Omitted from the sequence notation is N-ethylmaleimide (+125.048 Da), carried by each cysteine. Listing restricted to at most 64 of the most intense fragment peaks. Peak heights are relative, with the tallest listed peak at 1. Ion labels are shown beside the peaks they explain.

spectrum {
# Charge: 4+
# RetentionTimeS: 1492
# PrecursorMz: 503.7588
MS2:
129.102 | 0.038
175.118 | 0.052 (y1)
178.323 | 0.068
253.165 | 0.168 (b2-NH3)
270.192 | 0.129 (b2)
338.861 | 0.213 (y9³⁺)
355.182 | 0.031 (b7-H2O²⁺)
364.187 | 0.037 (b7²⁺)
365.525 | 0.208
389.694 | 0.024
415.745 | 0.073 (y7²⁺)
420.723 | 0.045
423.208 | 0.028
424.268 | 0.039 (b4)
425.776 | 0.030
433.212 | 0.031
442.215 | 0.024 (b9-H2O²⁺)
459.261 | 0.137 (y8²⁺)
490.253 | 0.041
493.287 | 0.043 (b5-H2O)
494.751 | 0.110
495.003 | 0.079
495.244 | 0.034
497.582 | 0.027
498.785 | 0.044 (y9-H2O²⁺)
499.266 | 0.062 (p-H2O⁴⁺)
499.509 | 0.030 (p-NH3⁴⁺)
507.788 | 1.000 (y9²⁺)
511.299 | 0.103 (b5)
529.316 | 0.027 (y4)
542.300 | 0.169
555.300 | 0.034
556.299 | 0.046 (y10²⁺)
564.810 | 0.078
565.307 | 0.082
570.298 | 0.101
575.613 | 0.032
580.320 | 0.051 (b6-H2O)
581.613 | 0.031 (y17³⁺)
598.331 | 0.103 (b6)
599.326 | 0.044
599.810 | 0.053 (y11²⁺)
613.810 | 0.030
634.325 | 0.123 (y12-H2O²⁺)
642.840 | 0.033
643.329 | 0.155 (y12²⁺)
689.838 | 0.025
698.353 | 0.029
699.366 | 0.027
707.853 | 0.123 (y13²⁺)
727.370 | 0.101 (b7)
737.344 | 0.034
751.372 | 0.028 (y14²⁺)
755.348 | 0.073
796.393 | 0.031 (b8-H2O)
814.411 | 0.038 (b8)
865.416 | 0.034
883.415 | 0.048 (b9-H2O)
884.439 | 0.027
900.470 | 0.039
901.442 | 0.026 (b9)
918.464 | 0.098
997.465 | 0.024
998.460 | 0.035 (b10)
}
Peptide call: LRPGSSESSN[-17.0265]PSSTLPTRR - 75%
Measured neutral mass: 2011.006 Da

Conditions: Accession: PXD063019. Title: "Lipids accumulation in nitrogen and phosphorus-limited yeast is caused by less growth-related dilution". The study covers Yarrowia lipolytica and Rhodotorula toruloides. Protease: trypsin. Ions fragmented via HCD.